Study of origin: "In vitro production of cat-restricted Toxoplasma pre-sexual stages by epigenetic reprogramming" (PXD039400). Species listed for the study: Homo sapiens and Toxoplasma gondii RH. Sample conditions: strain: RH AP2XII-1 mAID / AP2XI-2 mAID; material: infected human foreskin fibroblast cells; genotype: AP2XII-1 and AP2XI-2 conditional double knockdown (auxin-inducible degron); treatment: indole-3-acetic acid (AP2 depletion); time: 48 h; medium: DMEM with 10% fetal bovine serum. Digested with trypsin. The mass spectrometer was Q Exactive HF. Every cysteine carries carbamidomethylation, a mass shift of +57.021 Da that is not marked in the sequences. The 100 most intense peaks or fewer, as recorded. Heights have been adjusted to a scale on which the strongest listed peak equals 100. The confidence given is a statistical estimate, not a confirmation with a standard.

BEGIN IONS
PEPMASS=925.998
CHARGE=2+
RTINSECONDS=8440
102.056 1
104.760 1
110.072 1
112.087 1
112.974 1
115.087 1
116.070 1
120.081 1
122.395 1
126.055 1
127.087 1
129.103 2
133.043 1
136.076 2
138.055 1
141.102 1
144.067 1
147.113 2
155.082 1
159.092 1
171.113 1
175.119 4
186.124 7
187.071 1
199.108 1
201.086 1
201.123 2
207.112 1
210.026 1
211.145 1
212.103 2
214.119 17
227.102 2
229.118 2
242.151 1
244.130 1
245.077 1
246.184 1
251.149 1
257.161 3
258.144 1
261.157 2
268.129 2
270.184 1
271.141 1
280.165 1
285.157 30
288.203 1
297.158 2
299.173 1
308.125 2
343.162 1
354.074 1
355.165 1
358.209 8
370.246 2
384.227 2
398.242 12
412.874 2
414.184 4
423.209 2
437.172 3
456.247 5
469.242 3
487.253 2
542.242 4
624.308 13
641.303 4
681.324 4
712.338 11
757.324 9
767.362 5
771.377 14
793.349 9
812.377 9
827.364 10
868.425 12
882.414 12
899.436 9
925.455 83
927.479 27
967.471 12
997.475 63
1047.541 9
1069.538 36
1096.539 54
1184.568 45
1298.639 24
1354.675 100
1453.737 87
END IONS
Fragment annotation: [(1354.675, "y12"), (1453.737, "y13"), (1184.568, "y10"), (1069.538, "y9"), (285.157, "b3"), (214.119, "b2"), (771.377, "y6"), (624.308, "y5"), (882.414, "y7-NH3"), (398.242, "b4"), (899.436, "y7"), (358.209, "y3"), (186.124, "a2"), (469.242, "y4-H2O"), (257.161, "a3"), (487.253, "y4"), (268.129, "b3-NH3"), (129.103, "y1-H2O"), (201.123, "internal ID-CO"), (229.118, "internal ID"), (147.113, "y1"), (370.246, "a4"), (212.103, "internal PN"), (227.102, "internal EP"), (261.157, "y2"), (110.072, "H immonium"), (120.081, "F immonium"), (299.173, "internal AVQ"), (244.130, "y2-NH3"), (270.184, "internal IVG"), (199.108, "internal EP-CO"), (171.113, "internal VA"), (187.071, "internal DA"), (102.056, "E immonium")]
Proposed sequence: NVAIVGIDAVQFHEPNK
P(correct): 0.99
Mods: none | Formula: C83H131N23O25 | Theoretical neutral mass: 1849.9686 Da | Explained intensity: 51% | Residues the ladder does not order: N1-V2, G6-I7, A9-V10